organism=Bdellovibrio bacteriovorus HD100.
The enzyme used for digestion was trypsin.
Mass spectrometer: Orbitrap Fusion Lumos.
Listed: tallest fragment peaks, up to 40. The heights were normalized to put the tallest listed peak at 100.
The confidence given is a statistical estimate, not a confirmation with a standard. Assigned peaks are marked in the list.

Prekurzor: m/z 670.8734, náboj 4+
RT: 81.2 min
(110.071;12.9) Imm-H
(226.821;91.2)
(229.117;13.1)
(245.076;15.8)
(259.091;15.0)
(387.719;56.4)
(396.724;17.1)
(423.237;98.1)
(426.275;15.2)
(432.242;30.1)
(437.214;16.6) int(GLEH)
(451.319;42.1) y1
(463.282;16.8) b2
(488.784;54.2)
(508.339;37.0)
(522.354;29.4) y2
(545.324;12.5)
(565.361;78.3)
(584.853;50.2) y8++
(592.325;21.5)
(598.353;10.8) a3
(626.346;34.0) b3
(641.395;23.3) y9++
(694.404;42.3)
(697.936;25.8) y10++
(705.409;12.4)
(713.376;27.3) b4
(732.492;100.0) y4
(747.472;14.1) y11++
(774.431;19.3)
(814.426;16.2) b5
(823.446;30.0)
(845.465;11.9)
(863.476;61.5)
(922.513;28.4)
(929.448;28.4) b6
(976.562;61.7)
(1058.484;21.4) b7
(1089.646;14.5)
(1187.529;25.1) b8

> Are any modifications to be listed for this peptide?
The answer is yes: a TMTpro tag on the N-terminus and a TMTpro tag on K19.

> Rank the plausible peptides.
1. (tmtpro)-TGYSTDEEVLLGLEHPIAK(tmtpro) (prob. 99%)